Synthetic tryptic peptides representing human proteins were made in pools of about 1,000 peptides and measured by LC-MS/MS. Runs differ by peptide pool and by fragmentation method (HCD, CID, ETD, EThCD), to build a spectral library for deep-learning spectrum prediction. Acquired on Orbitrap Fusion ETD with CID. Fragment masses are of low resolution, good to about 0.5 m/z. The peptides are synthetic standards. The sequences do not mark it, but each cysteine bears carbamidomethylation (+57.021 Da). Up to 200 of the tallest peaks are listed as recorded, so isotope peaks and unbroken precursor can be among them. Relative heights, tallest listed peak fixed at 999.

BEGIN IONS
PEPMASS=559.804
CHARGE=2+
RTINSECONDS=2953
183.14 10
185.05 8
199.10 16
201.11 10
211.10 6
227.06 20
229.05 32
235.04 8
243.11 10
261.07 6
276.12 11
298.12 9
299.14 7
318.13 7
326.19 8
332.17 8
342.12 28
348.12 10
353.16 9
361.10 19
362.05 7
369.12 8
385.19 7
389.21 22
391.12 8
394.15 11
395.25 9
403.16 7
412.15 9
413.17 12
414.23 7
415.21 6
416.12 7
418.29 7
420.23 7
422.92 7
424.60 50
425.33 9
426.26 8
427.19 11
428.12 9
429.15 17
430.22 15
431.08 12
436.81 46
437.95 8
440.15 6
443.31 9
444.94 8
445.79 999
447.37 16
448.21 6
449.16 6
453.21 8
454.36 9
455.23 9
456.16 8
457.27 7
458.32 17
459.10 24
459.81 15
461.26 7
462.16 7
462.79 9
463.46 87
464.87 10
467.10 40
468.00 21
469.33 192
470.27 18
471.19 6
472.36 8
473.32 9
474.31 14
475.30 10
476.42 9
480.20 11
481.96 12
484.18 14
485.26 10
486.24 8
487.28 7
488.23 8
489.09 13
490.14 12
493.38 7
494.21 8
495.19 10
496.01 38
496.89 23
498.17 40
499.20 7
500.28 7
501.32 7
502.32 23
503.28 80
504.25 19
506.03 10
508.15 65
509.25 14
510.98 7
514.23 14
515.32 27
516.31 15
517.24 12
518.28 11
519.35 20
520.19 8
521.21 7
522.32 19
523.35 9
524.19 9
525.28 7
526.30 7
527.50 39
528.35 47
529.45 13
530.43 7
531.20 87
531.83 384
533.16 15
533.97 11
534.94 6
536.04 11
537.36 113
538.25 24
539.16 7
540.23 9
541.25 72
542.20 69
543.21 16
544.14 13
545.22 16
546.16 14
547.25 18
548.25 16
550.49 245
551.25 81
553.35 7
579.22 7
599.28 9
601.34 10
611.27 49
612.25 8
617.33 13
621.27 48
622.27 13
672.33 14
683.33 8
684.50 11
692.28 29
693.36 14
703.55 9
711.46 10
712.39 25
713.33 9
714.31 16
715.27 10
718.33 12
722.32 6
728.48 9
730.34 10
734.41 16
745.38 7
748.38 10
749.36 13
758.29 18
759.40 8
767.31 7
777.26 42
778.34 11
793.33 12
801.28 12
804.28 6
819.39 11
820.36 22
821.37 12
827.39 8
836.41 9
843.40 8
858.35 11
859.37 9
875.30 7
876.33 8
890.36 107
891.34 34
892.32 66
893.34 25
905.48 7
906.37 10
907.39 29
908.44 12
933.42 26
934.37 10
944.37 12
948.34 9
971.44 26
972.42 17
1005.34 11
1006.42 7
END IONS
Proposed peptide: LDPTAIFWR (prob. 0.99)
Mods: none
Chemical formula: C54H79N13O13
Calculated monoisotopic mass: 1117.5920 Da
Share of listed intensity explained: 35%
Termini: one end was not made by the enzyme
Residues the ladder does not order: P3-T4, F7-R9
Matched peaks:
508.15  y(3) +FWR
621.27  y(4) +I
692.28  y(5) +A
890.36  y(7) +PT
445.79  y(7)^2
503.28  y(8)^2 +D
229.05  b(2) +LD
498.17  b(5) +PTA
611.27  b(6) +I
550.49  prec-H2O^2
499.20  b(5)+i
509.25  y(3)+i
612.25  b(6)+i
622.27  y(4)+i
693.36  y(5)+i
891.34  y(7)+i